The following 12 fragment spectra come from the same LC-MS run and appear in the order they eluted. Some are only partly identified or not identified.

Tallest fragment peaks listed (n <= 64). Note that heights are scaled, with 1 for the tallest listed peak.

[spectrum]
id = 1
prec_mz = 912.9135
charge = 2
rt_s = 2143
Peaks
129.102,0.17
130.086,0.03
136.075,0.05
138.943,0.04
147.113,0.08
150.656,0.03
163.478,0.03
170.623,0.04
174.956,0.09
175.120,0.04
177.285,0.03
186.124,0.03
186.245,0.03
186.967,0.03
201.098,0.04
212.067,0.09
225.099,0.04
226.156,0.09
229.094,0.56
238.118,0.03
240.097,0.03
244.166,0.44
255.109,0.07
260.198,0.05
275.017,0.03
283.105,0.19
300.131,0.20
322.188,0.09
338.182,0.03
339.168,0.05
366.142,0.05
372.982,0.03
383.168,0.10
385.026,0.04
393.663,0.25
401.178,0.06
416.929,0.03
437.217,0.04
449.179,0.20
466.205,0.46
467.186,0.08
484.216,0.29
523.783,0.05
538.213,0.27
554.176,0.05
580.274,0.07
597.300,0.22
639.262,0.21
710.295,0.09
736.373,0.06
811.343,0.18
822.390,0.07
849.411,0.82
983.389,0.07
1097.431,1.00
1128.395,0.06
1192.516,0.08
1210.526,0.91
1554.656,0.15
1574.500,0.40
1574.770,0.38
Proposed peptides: {"(cam)-NGATTIIGGGDTATC(cam)C(cam)AK": 0.65}
Neutral mass: 1823.812 Da
Fragment assignments: {"y1 +K": 147.113, "y4 +C(cam)C(cam)A": 538.213, "y5 +T": 639.262, "y6 +A": 710.295, "y7 +T": 811.343, "y9 +GD": 983.389, "y11 +GG": 1097.431, "y12 +I": 1210.526, "b2 +(cam)-NG": 229.094, "b3 +A": 300.131, "b4 +T": 401.178, "y1-H2O": 129.102, "y1-NH3": 130.086, "y12-H2O": 1192.516, "b2-NH3": 212.067, "b3-NH3": 283.105, "b4-H2O": 383.168, "b5-H2O": 484.216, "b6-H2O": 597.300, "a2": 201.098}

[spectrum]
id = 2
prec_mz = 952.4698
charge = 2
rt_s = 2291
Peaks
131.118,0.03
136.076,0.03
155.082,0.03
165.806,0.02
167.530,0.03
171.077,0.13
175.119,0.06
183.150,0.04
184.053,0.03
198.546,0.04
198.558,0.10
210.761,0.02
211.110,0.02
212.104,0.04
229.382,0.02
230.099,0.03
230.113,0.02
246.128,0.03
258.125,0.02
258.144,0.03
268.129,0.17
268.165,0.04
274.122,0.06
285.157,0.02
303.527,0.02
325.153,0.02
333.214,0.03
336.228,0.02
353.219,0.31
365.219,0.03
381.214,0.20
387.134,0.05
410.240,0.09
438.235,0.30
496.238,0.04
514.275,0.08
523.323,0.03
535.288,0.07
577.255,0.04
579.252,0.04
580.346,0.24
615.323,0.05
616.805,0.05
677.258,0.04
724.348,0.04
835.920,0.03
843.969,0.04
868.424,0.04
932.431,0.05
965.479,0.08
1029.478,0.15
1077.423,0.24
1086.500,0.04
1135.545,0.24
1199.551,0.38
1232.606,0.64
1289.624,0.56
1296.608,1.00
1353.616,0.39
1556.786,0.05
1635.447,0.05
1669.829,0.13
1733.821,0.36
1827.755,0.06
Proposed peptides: {"GLP(ox)GPLGPP(ox)GPP(ox)GM(ox)TGPQGR": 0.45, "GLPGP(ox)LGPP(ox)GPP(ox)GM(ox)TGPQGR": 0.30}
Same sequence; the site is what is uncertain.
Neutral mass: 1902.925 Da
Fragment assignments, assuming the first: {"y1 +R": 175.119, "y5": 514.275, "y6 +T": 615.323, "y9 +P(ox)GM(ox)": 932.431, "y10 +P": 1029.478, "y11 +G": 1086.500, "y12 +P(ox)": 1199.551, "y13 +P": 1296.608, "y14 +G": 1353.616, "y18": 1733.821, "b5": 438.235, "b14": 1289.624, "y9-CH4SO": 868.424, "y10-CH4SO": 965.479, "y12-CH4SO": 1135.545, "y13-CH4SO": 1232.606, "y17-CH4SO": 1556.786, "y18-CH4SO": 1669.829, "a5": 410.240, "int. GP": 155.082, "int. P(ox)G": 171.077, "int. PP(ox)": 211.110, "int. P(ox)GP": 268.129, "int. GPL": 268.165, "int. GPP(ox)G": 325.153, "int. PLGP": 365.219, "int. LP(ox)GP": 381.214, "int. P(ox)GPLGP": 535.288}

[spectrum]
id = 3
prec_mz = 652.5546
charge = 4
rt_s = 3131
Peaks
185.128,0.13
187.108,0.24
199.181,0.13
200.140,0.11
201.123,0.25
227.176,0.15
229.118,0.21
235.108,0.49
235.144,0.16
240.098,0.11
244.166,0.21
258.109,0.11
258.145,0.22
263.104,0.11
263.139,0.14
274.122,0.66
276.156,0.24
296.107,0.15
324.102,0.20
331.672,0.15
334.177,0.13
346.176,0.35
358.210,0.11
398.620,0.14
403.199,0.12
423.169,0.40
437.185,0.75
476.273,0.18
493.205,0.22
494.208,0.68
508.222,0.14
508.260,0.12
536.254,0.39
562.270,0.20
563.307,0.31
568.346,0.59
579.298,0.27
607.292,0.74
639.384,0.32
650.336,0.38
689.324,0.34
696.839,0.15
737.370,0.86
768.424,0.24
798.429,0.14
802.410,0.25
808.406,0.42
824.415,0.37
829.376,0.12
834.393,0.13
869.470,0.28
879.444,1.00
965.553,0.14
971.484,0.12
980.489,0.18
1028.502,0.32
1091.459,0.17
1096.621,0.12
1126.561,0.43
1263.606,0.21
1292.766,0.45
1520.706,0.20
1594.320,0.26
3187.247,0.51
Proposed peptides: {"LC(cam)YVALDFEQEMGTAASSSALEKS": 0.90}
PTMs: carbamidomethylation on C2
Elemental formula: C111H175N27O41S2
Neutral mass: 2606.189 Da
Fragment assignments: {"y4": 476.273, "y8": 808.406, "y9 +A": 879.444, "b2 +LC(cam)": 274.122, "b3 +Y": 437.185, "b4 +V": 536.254, "b5 +A": 607.292, "a4": 508.260, "a5": 579.298, "int. YVA": 334.177, "int. C(cam)YV": 423.169, "int. C(cam)YVA": 494.208}

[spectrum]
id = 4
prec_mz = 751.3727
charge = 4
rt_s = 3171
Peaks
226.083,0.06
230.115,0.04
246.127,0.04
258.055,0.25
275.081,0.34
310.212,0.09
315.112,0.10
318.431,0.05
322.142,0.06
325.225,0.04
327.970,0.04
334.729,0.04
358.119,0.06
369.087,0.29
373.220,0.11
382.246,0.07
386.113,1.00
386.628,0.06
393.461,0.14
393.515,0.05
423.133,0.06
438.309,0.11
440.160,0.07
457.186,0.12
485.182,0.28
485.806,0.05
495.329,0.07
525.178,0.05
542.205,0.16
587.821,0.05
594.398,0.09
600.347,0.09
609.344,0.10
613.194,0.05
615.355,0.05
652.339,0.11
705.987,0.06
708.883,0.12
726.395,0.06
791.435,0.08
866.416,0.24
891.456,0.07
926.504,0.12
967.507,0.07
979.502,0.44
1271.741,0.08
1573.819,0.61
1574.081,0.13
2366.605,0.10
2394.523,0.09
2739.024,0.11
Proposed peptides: {"C(cam)NQ(-nh3)VGKPVIC(cam)ATQM(ox)LESMTTKPRPTR": 0.35}
Neutral mass: 3001.462 Da
Fragment assignments: {"y3 +PTR": 373.220, "y10^2+": 587.821, "y11^2+ +E": 652.339, "y12^2+ +L": 708.883, "b2 +C(cam)N": 275.081, "b3 +Q(-nh3)": 386.113, "b4 +V": 485.182, "b5 +G": 542.205, "b8 +KPV": 866.416, "b9 +I": 979.502, "y5-NH3": 609.344, "b2-NH3": 258.055, "b3-NH3": 369.087, "b5-NH3": 525.178, "a3": 358.119, "a4": 457.186, "int. NQ(-nh3)": 226.083, "int. TQ": 230.115, "int. PVI": 310.212, "int. KPV": 325.225, "int. VGKP": 382.246, "int. KPVI": 438.309}

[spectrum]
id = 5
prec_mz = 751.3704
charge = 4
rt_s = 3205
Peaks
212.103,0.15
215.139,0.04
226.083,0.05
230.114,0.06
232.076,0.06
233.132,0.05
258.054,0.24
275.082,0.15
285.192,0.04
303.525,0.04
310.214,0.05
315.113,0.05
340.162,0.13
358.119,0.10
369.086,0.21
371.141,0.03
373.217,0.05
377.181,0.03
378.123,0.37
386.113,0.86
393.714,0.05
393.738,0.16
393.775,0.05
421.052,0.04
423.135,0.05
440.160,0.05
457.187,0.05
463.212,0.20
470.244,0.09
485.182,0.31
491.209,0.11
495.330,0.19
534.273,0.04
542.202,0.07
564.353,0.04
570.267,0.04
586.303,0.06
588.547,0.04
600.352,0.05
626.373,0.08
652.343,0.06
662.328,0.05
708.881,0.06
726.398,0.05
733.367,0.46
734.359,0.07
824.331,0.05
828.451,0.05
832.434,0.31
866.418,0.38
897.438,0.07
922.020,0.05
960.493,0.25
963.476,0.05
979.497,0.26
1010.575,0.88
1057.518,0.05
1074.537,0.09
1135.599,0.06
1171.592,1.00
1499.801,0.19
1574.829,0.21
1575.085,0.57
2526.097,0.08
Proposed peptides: {"C(cam)NQ(-nh3)VGKPVIC(cam)ATQM(ox)LESMTTKPRPTR": 0.35, "C(cam)N(-nh3)QVGKPVIC(cam)ATQM(ox)LESMTTKPRPTR": 0.05}
Same sequence; the site is what is uncertain.
Neutral mass: 3001.452 Da
Fragment assignments, assuming the first: {"y3 +PTR": 373.217, "y5 +PR": 626.373, "y11^2+": 652.343, "y12^2+ +L": 708.881, "b2 +C(cam)N": 275.082, "b3 +Q(-nh3)": 386.113, "b4 +V": 485.182, "b5 +G": 542.202, "b8 +KPV": 866.418, "b9 +I": 979.497, "b10^2+ +C(cam)": 570.267, "y13-CH4SO": 1499.801, "b2-NH3": 258.054, "b3-NH3": 369.086, "a3": 358.119, "a4": 457.187, "int. VGK": 285.192, "int. PVI": 310.214, "int. PVIC(cam)": 470.244}

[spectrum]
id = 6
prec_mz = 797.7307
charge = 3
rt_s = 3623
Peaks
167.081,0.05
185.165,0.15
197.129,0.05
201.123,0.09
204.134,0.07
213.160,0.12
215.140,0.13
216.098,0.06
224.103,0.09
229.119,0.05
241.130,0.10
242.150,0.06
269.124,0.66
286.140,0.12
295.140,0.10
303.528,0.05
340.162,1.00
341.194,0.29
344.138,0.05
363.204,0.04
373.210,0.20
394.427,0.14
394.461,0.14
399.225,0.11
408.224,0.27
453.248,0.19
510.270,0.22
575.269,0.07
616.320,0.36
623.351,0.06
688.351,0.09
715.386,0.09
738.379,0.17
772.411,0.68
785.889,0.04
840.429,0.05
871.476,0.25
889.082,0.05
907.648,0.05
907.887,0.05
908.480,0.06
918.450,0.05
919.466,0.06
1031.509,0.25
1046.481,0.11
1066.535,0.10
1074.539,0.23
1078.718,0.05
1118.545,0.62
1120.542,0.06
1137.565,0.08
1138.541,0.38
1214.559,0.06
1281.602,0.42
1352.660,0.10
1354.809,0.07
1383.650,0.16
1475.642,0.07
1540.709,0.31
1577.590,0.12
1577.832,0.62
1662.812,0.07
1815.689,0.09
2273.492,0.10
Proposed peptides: {"(cam)-PNAIGIDLGTTYSC(cam)VGVFQHGK": 0.75}
Neutral mass: 2390.170 Da
Fragment assignments: {"y2 +GK": 204.134, "y3 +H": 341.194, "y5 +FQ": 616.320, "y6 +V": 715.386, "y7 +G": 772.411, "y8 +V": 871.476, "y9 +C(cam)": 1031.509, "y10 +S": 1118.545, "y11 +Y": 1281.602, "y14 +GTT": 1540.709, "b2 +(cam)-PN": 269.124, "b3 +A": 340.162, "b4 +I": 453.248, "b5 +G": 510.270, "b6 +I": 623.351, "b7 +D": 738.379, "b9 +LG": 908.480, "a2": 241.130, "int. ID-CO": 201.123, "int. ID": 229.119, "int. AIG": 242.150, "int. GID": 286.140, "int. LGTT": 373.210, "int. IGID": 399.225}

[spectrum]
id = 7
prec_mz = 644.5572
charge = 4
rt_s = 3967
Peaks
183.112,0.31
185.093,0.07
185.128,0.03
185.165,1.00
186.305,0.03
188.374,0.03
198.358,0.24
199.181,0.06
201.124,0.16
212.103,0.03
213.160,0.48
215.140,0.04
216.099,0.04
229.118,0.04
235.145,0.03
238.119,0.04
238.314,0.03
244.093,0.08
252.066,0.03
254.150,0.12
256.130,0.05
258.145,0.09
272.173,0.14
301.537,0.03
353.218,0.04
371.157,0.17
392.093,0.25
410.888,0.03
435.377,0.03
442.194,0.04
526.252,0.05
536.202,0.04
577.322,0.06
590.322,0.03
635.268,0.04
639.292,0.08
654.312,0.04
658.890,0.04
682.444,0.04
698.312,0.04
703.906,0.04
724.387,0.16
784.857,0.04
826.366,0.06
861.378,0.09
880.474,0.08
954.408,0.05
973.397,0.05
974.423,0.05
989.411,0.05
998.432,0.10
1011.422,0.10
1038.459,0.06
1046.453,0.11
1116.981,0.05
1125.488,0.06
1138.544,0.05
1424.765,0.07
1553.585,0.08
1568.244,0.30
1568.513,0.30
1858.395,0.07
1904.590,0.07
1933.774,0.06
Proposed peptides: {"VIISAPSADAPMFVVGVNENSYEK + a calcium ion in place of two protons (+37.947 Da) (site open)": 0.40}
Neutral mass: 2574.200 Da
Fragment assignments: {"y4": 526.252, "y7^2+ +NEN": 442.194, "y10 +VGV": 1138.544, "y17^2+": 954.408, "y19^2+ +PS": 1046.453, "y21^2+ +SA": 1125.488, "b2 +VI": 213.160, "y2-H2O": 258.145, "y18-NH3^2+": 989.411, "y21-NH3^2+": 1116.981, "a2": 185.165, "int. SAP-H2O": 238.119, "int. SAP": 256.130}

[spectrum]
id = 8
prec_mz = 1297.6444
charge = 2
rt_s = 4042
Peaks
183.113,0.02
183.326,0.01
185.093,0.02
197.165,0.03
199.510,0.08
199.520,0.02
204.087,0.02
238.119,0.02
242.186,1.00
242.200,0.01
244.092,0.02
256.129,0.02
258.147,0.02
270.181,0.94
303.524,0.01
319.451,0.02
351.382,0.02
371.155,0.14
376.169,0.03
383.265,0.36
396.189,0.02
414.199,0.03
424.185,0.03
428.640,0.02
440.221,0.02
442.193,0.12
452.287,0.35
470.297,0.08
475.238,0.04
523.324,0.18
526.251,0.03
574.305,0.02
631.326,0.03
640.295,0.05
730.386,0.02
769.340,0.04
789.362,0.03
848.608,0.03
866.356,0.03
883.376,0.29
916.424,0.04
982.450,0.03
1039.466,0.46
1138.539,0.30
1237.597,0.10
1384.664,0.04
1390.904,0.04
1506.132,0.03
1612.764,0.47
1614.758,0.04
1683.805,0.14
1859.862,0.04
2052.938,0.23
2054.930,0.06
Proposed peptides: {"(cam)-VIISAPSADAPMFVVGVNENSYEK": 0.75}
Neutral mass: 2593.274 Da
Fragment assignments: {"y4": 526.251, "y5 +N": 640.295, "y6 +E": 769.340, "y7 +N": 883.376, "y8 +V": 982.450, "y9 +G": 1039.466, "y10 +V": 1138.539, "y11 +V": 1237.597, "y12 +F": 1384.664, "y14 +PM": 1612.764, "y15 +A": 1683.805, "b2 +(cam)-VI": 270.181, "b3 +I": 383.265, "b4 +S": 470.297, "y2-H2O": 258.147, "y7-NH3": 866.356, "b4-H2O": 452.287, "b5-H2O": 523.324, "a2": 242.186, "int. PS": 185.093, "int. SAP-H2O": 238.119, "int. NE": 244.092, "int. SAP": 256.129, "int. PSAD": 371.155, "int. PMF": 376.169, "int. PSADA": 442.193, "int. PMFV": 475.238, "int. PMFVV": 574.305, "int. PMFVVG": 631.326}

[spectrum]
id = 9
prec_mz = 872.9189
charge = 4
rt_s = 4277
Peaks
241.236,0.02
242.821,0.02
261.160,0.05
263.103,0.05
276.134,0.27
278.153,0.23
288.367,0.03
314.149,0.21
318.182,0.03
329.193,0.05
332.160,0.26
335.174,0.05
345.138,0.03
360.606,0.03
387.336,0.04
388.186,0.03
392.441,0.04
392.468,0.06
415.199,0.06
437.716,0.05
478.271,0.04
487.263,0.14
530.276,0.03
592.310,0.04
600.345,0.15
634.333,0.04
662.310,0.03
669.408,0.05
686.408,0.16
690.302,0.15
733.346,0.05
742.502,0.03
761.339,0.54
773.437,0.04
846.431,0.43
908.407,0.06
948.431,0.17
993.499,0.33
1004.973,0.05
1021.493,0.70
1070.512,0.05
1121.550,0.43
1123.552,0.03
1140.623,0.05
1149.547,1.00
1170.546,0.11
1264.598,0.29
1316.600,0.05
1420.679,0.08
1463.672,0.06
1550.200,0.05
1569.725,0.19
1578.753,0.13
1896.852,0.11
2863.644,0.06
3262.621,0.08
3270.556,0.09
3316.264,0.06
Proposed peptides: {"FRC(cam)PEALFQPSFLGMESAGVH(cam)ETTFNSIMK": 0.40}
Neutral mass: 3487.646 Da
Fragment assignments: {"y2 +MK": 278.153, "y4 +SI": 478.271, "y5 +N": 592.310, "y9": 1070.512, "y10 +H(cam)": 1264.598, "y12 +GV": 1420.679, "y14 +SA": 1578.753, "y17^2+ +GME": 948.431, "y18^2+ +L": 1004.973, "y21^2+ +PSF": 1170.546, "b5": 690.302, "b6 +A": 761.339, "b7^2+ +L": 437.716, "b8 +F": 1021.493, "b9 +Q": 1149.547, "b11-NH3": 1316.600, "b12-NH3": 1463.672, "a5": 662.310, "a6": 733.346, "a8": 993.499, "a9": 1121.550, "int. LF": 261.160, "int. FQ": 276.134, "int. PSF-H2O": 314.149, "int. FLG": 318.182, "int. PSF": 332.160, "int. ESAG": 345.138}

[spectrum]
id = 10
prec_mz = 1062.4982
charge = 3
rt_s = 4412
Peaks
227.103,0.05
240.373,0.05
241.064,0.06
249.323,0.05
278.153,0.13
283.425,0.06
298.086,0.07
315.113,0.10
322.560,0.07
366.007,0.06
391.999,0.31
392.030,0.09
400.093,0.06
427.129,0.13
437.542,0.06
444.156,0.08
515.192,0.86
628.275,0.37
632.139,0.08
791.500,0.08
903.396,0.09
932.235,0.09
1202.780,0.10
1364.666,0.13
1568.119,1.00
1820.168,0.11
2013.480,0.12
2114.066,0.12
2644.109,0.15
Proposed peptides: {"(cam)-C(cam)PEALFQPSFLGMESAGVHETTFNSIMK": 0.40}
Neutral mass: 3184.473 Da
Fragment assignments: {"y2 +MK": 278.153, "b2 +(cam)-C(cam)P": 315.113, "b3 +E": 444.156, "b4 +A": 515.192, "b5 +L": 628.275, "b7 +FQ": 903.396}

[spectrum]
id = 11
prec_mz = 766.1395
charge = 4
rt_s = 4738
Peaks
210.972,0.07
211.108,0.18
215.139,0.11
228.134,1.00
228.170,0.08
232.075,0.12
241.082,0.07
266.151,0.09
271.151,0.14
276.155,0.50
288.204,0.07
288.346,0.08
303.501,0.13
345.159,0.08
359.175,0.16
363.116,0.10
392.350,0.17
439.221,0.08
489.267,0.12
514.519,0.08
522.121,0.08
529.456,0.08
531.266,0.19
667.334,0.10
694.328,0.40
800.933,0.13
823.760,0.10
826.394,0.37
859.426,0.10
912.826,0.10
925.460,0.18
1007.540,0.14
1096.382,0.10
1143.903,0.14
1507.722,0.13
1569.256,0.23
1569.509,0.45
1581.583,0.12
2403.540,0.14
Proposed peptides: {"RNPYYC(cam)PTINLDKIWSLVSQATYEK selected as M+2": 0.85}
PTMs: carbamidomethylation on C6
Elemental formula: C139H211N35O41S
Neutral mass: 3060.529 Da (M+2 peak)
Fragment assignments: {"y2 +EK": 276.155, "y3 +Y": 439.221, "y7": 826.394, "y8 +V": 925.460, "b2 +RN": 271.151, "b4 +PY": 531.266, "b5 +Y": 694.328, "y3-H2O^2+": 211.108}

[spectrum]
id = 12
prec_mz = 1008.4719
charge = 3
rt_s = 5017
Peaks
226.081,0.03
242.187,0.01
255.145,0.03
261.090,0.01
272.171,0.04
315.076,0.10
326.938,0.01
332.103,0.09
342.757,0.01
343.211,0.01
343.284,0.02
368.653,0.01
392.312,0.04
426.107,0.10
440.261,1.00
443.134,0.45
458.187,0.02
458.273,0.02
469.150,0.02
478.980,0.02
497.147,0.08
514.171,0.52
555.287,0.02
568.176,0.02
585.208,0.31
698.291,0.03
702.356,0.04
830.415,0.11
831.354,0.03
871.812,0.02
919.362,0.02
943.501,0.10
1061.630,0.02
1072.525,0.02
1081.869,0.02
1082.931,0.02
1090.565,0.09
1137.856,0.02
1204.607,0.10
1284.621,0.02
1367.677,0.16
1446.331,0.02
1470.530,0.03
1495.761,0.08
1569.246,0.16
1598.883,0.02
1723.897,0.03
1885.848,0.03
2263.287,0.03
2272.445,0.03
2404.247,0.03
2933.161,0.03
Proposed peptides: {"C(cam)GNQ(-nh3)AALMELDDNLKYNFLQFDPAPR": 0.55, "C(cam)GN(-nh3)QAALMELDDNLKYNFLQFDPAPR": 0.20}
Same sequence; the site is what is uncertain.
Neutral mass: 3022.394 Da
Fragment assignments, assuming the first: {"y2 +PR": 272.171, "y3 +A": 343.211, "y4 +P": 440.261, "y5 +D": 555.287, "y6 +F": 702.356, "y7 +Q": 830.415, "y8 +L": 943.501, "y9 +F": 1090.565, "y10 +N": 1204.607, "y11 +Y": 1367.677, "y12 +K": 1495.761, "b3 +C(cam)GN": 332.103, "b4 +Q(-nh3)": 443.134, "b5 +A": 514.171, "b6 +A": 585.208, "b7 +L": 698.291, "y2-NH3": 255.145, "b3-NH3": 315.076, "b4-NH3": 426.107, "b5-NH3": 497.147, "b6-NH3": 568.176, "int. NQ(-nh3)": 226.081, "int. LK": 242.187, "int. ME": 261.090, "int. LDDN": 458.187}

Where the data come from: Organism(s): Schistosoma mansoni. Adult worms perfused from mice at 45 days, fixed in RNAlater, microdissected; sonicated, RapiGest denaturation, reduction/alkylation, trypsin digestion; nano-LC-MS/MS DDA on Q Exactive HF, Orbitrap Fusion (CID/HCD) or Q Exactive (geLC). Experimental condition: material: esophageal fragment; time: adult, 45 days after mouse infection. For digestion, trypsin was used.